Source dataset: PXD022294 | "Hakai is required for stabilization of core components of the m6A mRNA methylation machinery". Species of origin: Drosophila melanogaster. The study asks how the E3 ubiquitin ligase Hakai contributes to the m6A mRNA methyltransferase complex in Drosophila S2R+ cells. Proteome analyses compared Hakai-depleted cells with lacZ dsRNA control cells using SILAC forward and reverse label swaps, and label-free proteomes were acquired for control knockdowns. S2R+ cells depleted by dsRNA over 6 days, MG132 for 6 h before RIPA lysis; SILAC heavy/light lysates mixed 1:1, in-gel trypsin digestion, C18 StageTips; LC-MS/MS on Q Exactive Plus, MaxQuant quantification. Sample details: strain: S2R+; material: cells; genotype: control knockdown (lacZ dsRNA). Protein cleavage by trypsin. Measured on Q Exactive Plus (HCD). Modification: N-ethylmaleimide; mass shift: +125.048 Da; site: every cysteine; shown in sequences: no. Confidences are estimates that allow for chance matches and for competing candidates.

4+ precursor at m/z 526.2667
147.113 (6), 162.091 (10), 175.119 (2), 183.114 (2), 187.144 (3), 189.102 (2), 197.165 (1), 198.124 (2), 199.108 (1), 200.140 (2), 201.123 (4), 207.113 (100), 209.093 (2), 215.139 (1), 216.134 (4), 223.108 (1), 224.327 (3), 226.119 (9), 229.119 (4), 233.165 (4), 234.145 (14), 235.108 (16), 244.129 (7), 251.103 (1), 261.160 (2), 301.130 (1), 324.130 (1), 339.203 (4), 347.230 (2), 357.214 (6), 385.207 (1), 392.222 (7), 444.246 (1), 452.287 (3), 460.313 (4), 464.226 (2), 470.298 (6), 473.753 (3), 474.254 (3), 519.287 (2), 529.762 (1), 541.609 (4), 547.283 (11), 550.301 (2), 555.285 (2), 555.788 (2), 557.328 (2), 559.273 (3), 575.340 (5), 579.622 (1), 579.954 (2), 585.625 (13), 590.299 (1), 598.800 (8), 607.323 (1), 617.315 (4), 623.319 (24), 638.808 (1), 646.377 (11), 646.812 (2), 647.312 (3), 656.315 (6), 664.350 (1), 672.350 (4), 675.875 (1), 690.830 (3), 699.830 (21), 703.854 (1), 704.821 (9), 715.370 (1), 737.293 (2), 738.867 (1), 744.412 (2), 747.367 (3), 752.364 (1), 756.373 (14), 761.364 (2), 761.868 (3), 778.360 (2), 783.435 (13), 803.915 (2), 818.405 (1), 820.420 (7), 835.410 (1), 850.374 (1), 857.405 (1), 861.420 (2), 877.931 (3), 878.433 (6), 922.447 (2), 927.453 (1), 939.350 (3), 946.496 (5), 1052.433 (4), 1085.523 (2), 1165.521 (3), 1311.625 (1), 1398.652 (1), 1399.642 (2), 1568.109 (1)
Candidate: SFLDKLSDSYYHADLLSK
Conf.: 99%
Other candidates: none
Formula: C96H144N22O31; Error: +0.4 ppm; Bonds covered: 16 of 17; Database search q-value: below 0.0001; Precursor neutral mass: 2101.038 Da
Fragment annotation: 147.11: y(1); 183.11: int(LS-H2O); 201.12: int(LS); 207.11: a(2); 216.13: y(2)-H2O; 223.11: int(SY-CO); 229.12: int(LD); 233.17: int(FL-CO); 234.15: y(2); 235.11: b(2); 244.13: int(DK); 251.10: int(SY); 261.16: int(FL); 301.13: int(YH); 324.13: int(HAD); 347.23: y(3); 357.21: int(LDK); 392.22: y(7)^2; 444.25: int(DKLS); 460.31: y(4); 470.30: int(LDKL); 473.75: y(8)^2; 474.25: y(8)^2 13C; 547.28: y(14)^3; 555.29: y(9)^2; 555.79: y(9)^2 13C; 557.33: y(5)-H2O; 575.34: y(5); 585.63: y(15)^3; 598.80: y(10)^2; 623.32: y(16)^3; 646.38: y(6); 647.31: y(11)-H2O^2; 656.32: y(11)^2; 690.83: y(12)-H2O^2; 699.83: y(12)^2; 747.37: y(13)-H2O^2; 756.37: y(13)^2; 783.44: y(7); 820.42: y(14)^2; 877.93: y(15)^2; 878.43: y(15)^2 13C; 946.50: y(8); 1311.63: y(11); 1398.65: y(12)